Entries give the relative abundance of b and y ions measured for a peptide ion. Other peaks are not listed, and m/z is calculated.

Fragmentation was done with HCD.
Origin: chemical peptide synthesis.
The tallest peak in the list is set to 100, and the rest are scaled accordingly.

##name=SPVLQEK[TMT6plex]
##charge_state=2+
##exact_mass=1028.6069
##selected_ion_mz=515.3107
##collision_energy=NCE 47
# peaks
(185.092, 100) = b2
(284.160, 42) = b3
(376.276, 83) = y1
(505.318, 50) = y2
(633.377, 32) = y3
(746.461, 29) = y4
(845.529, 5) = y5
$$$$

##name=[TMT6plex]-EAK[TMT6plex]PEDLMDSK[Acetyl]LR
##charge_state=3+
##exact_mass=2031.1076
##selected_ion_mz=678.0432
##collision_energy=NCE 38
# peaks
(175.119, 43) = y1
(288.203, 4) = y2
(359.213, 24) = b1
(394.258, 36) = b3^2
(430.250, 14) = b2
(442.784, 2) = b4^2
(458.309, 2) = y3
(507.305, 23) = b5^2
(545.341, 82) = y4
(564.819, 100) = b6^2
(621.361, 16) = b7^2
(660.367, 10) = y5
(686.881, 11) = b8^2
(744.394, 56) = b9^2
(787.910, 19) = b10^2
(791.408, 9) = y6
(801.940, 8) = y11^2
(837.458, 18) = y12^2
(872.963, 10) = b11^2
(904.492, 45) = y7
(929.505, 13) = b12^2
(1013.603, 3) = b5
(1019.519, 9) = y8
(1148.562, 3) = y9
(1245.614, 34) = y10
$$$$

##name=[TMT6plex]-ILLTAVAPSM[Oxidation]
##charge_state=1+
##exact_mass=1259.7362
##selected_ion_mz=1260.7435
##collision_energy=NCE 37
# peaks
(166.053, 3) = y1
(253.085, 6) = y2
(343.254, 53) = b1
(350.138, 12) = y3
(421.175, 4) = y4
(456.338, 75) = b2
(569.422, 66) = b3
(670.470, 86) = b4
(741.507, 100) = b5
(840.576, 52) = b6
(911.613, 20) = b7
$$$$

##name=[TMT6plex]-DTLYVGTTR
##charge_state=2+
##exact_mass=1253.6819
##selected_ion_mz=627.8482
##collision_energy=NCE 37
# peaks
(175.119, 48) = y1
(276.167, 8) = y2
(345.197, 37) = b1
(377.214, 4) = y3
(434.236, 13) = y4
(446.245, 32) = b2
(533.304, 11) = y5
(559.329, 74) = b3
(696.367, 18) = y6
(722.392, 100) = b4
(809.452, 13) = y7
(821.461, 32) = b5
(878.482, 30) = b6
(910.499, 61) = y8
(979.530, 8) = b7
(1080.578, 15) = b8
$$$$

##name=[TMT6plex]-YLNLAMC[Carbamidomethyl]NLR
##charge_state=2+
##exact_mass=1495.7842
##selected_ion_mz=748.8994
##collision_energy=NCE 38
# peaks
(175.119, 85) = y1
(288.203, 14) = y2
(393.234, 100) = b1
(402.246, 10) = y3
(506.318, 37) = b2
(562.277, 13) = y4
(620.361, 84) = b3
(693.317, 18) = y5
(733.445, 63) = b4
(764.354, 35) = y6
(804.482, 87) = b5
(877.438, 20) = y7
(935.522, 31) = b6
(991.481, 39) = y8
(1095.553, 7) = b7
(1104.565, 44) = y9
(1209.596, 10) = b8
(1322.680, 9) = b9
$$$$

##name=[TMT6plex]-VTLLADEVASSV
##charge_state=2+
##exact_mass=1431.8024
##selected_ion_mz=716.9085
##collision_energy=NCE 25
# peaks
(118.086, 4) = y1
(205.118, 26) = y2
(292.150, 15) = y3
(329.239, 9) = b1
(363.187, 8) = y4
(430.286, 6) = b2
(543.370, 9) = b3
(656.454, 45) = b4
(727.492, 35) = b5
(842.518, 32) = b6
(971.561, 100) = b7
(1070.630, 40) = b8
(1141.667, 29) = b9
(1228.699, 8) = b10
$$$$

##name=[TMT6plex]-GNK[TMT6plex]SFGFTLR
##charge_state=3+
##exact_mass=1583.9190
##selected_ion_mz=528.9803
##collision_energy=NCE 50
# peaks
(175.119, 100) = y1
(287.192, 14) = b1
(288.203, 14) = y2
(379.750, 15) = b3^2
(389.251, 6) = y3
(401.235, 18) = b2
(423.266, 26) = b4^2
(496.800, 17) = b5^2
(525.311, 31) = b6^2
(536.319, 4) = y4
(593.341, 10) = y5
(598.845, 3) = b7^2
(649.369, 1) = b8^2
(740.409, 8) = y6
(827.441, 9) = y7
(1049.614, 2) = b6
$$$$

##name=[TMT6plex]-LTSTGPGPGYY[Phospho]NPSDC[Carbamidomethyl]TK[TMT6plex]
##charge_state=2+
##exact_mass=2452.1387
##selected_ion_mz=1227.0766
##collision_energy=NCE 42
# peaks
(343.254, 100) = b1
(376.276, 79) = y1
(444.302, 62) = b2
(477.323, 30) = y2
(531.334, 61) = b3
(632.382, 49) = b4
(637.354, 79) = y3
(689.403, 69) = b5
(752.381, 18) = y4
(839.413, 17) = y5
(843.477, 34) = b7
(936.466, 99) = y6
(997.552, 15) = b9
(1050.509, 20) = y7
$$$$

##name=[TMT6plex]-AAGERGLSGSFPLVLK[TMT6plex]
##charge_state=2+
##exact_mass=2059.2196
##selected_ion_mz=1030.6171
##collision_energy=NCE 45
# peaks
(301.207, 71) = b1
(372.244, 51) = b2
(376.276, 100) = y1
(429.266, 29) = b3
(489.360, 56) = y2
(514.788, 3) = b9^2
(558.308, 73) = b4
(588.428, 22) = y3
(631.838, 24) = b11^2
(680.365, 22) = b12^2
(701.512, 4) = y4
(714.410, 22) = b5
(736.907, 7) = b13^2
(771.431, 5) = b6
(798.565, 23) = y5
(945.633, 4) = y6
(971.547, 3) = b8
(1028.569, 7) = b9
(1115.601, 14) = b10
(1262.669, 13) = b11
(1359.722, 2) = b12
(1472.806, 3) = b13
$$$$

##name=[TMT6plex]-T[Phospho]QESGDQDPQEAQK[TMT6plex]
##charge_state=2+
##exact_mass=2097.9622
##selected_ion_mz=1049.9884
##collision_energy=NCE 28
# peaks
(376.276, 14) = y1
(411.184, 18) = b1
(504.334, 8) = y2
(539.243, 4) = b2
(575.371, 14) = y3
(668.285, 10) = b3
(704.414, 5) = y4
(755.317, 2) = b4
(812.339, 2) = b5
(927.366, 21) = b6
(929.525, 100) = y6
(1044.552, 7) = y7
(1055.424, 5) = b7
(1170.451, 53) = b8
(1172.611, 14) = y8
(1287.638, 2) = y9
(1344.659, 5) = y10
(1395.563, 1) = b10
(1431.691, 7) = y11
(1524.605, 3) = b11
(1560.734, 3) = y12
(1595.642, 2) = b12
(1688.792, 5) = y13
(1723.701, 2) = b13
$$$$

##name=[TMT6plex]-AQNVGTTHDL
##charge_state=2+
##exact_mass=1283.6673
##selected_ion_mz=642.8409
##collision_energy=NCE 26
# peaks
(247.129, 2) = y2
(384.188, 20) = y3
(485.235, 7) = y4
(519.780, 34) = b8^2
(543.309, 5) = b3
(577.294, 100) = b9^2
(699.399, 5) = b5
(742.373, 2) = y7
(800.446, 18) = b6
(901.494, 46) = b7
$$$$

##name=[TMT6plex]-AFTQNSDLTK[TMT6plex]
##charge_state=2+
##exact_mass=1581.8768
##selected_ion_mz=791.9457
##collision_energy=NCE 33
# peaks
(301.207, 100) = b1
(376.276, 68) = y1
(448.276, 56) = b2
(477.323, 40) = y2
(549.323, 28) = b3
(590.407, 73) = y3
(677.382, 20) = b4
(705.434, 12) = y4
(791.425, 14) = b5
(878.457, 5) = b6
(906.509, 16) = y6
(993.484, 34) = b7
(1034.568, 8) = y7
(1106.568, 8) = b8
(1135.616, 14) = y8
(1207.616, 5) = b9
(1282.684, 10) = y9
$$$$

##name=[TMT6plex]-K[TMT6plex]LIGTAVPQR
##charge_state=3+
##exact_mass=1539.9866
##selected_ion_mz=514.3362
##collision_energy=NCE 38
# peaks
(175.119, 55) = y1
(200.619, 2) = y3^2
(294.218, 36) = b1^2
(303.178, 1) = y2
(350.760, 53) = b2^2
(400.230, 21) = y3
(407.302, 37) = b3^2
(435.812, 13) = b4^2
(486.336, 37) = b5^2
(499.299, 5) = y4
(521.855, 100) = b6^2
(570.336, 7) = y5
(571.389, 53) = b7^2
(587.428, 3) = b1
(671.383, 5) = y6
(683.945, 5) = b9^2
(700.512, 1) = b2
(728.405, 27) = y7
(841.489, 9) = y8
(954.573, 6) = y9
(971.665, 1) = b5
(1042.703, 3) = b6
(1141.771, 2) = b7
$$$$